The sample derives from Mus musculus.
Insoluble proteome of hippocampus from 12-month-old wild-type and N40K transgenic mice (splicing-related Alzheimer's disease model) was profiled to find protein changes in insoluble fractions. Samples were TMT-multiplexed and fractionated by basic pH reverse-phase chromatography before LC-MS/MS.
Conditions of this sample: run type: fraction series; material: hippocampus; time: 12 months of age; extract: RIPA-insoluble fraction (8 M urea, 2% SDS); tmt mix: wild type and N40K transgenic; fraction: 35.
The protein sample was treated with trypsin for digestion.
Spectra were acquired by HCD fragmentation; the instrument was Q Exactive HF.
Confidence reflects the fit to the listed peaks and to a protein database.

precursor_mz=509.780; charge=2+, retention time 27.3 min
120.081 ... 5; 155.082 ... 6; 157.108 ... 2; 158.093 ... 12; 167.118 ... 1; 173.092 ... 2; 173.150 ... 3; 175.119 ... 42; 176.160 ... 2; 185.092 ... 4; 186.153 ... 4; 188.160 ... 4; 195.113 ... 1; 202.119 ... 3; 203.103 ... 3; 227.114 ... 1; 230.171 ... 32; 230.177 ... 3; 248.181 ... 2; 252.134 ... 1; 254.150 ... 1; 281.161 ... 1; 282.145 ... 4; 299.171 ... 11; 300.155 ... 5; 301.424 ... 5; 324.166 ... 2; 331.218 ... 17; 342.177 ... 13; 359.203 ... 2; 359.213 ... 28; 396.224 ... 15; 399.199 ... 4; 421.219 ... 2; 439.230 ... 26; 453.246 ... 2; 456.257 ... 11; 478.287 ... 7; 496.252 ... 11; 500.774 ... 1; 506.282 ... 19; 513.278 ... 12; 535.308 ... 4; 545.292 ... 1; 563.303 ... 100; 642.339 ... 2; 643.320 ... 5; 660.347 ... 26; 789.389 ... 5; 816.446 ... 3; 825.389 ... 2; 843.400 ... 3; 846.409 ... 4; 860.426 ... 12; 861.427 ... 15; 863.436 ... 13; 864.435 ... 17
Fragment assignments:
120.08  F immonium
155.08  internal GP
157.11  y1-18
158.09  y1-17
167.12  internal PP-28
175.12  y1
185.09  internal PS
195.11  internal PP
230.17  whole tag
252.13  internal GPP
282.15  internal PPS
331.22  a1
342.18  y3-17
359.20  y3
359.21  b1
439.23  y4-17
456.26  y4
478.29  a2
496.25  y5-17
500.77  p-18^2
506.28  b2
513.28  y5
535.31  a3
545.29  b3-18
563.30  b3
642.34  b4-18
643.32  y6-17
Sequence: [+229.1629]-EFGPPSR - 0.90
Elemental formula: C43[13C]4H72N11[15N]O13
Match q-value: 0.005
Protein match: Kinesin-like protein KIF2A (Kif2a, P28740)
Residues: 147-153
Protein's organism: Mus musculus
Neutral mass: 1017.545 Da
Order not shown by the fragments: P5-S6